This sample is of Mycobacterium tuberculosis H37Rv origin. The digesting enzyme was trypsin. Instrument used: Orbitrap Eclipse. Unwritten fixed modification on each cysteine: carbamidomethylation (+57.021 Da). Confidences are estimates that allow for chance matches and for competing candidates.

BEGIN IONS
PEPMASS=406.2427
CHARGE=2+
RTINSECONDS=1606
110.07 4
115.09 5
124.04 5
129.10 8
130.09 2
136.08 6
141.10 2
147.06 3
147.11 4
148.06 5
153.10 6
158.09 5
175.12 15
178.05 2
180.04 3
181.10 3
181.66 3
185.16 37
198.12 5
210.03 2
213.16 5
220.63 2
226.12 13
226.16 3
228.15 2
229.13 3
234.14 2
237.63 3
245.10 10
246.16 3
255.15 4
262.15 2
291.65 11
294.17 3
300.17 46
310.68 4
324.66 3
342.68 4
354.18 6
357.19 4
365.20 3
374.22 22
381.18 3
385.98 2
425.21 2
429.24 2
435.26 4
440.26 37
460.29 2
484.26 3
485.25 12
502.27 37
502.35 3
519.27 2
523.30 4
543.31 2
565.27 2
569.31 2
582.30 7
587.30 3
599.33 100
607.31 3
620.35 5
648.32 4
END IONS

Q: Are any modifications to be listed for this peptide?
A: No, none to report.

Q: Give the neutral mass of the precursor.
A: It comes to 810.471 Da, via (m/z − 1.00728) × 2.

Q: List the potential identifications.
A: VLPQQAR
P(correct): 99%
Lower-ranked matches: n/a

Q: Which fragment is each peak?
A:
158.09 y1-17
175.12 y1
185.16 a2
198.12 int. PQ-28
213.16 b2
226.12 int. PQ
228.15 y2-18
229.13 y2-17
246.16 y2
291.65 y5-17^2
300.17 y5^2
354.18 int. PQQ
357.19 y3-17
374.22 y3
425.21 int. PQQA
484.26 y4-18
485.25 y4-17
502.27 y4
582.30 y5-17
599.33 y5

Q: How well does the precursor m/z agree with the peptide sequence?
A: With a calculated m/z of 406.2429, the error comes to -0.4 ppm.

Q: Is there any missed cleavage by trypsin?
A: Missed cleavages: none.